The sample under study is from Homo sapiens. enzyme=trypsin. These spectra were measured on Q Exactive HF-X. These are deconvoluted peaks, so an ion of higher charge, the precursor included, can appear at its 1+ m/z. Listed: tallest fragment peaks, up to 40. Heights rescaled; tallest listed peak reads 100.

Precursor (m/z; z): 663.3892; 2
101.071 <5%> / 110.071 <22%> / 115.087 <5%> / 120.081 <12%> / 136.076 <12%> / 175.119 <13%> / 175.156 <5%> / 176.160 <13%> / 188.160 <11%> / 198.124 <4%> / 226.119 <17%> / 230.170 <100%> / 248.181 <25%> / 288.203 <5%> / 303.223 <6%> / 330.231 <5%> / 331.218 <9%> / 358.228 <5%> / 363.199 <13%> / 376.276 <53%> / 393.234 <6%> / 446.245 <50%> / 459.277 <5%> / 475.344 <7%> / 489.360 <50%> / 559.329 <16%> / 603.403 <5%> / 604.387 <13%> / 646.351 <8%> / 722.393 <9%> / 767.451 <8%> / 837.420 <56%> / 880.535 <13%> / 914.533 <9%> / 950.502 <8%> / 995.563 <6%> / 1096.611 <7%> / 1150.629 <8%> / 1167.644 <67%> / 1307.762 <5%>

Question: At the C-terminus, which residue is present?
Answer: Residue: lysine (K).

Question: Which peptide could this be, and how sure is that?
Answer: [TMT6plex]-TDLYDIK[TMT6plex] [near certain]

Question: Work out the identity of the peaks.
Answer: imm(Y) 136.076; intact tag 230.170; a1 303.223; b1 331.218; y1 376.276; b2 446.245; y2 489.360; b3 559.329; y3 604.387; b4 722.393; y4 767.451; b5 837.420; y5 880.535; b6 950.502; y6 995.563